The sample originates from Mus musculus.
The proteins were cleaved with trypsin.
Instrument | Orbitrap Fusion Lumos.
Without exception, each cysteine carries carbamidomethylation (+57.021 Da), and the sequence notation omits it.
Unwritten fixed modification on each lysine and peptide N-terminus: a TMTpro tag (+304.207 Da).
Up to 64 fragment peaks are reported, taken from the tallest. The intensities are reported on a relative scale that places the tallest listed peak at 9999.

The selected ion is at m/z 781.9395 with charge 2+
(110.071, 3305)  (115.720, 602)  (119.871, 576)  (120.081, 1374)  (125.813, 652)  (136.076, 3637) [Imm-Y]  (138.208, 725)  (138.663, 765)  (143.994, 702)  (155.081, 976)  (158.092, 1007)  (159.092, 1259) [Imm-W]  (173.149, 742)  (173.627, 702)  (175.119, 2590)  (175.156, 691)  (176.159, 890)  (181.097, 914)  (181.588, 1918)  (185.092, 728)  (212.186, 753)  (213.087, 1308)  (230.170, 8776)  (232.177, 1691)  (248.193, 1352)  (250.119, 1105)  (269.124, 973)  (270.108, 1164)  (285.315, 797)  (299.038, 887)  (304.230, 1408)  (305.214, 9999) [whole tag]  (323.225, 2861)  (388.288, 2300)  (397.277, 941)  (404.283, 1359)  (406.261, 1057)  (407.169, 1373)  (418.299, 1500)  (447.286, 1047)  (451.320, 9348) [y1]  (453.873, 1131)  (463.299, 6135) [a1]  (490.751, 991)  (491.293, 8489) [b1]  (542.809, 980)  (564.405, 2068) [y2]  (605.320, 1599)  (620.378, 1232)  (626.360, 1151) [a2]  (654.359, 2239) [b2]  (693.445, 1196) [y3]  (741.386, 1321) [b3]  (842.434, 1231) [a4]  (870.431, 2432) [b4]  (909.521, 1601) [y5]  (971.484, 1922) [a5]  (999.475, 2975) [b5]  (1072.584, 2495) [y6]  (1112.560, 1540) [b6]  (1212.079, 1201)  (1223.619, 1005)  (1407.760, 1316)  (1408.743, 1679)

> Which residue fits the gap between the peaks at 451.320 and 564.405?
Observed 113.085, residue mass 113.084, matched to leucine or isoleucine (L/I).

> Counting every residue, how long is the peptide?
7 residues in total.

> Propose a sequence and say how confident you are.
1. WYSEELK	confident

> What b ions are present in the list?
b1, b2, b3, b4, b5 and b6.

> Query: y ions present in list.
y1, y2, y3, y5 and y6.

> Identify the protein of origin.
Early endosome antigen 1 (Eea1, Q8BL66), residues 104 to 110.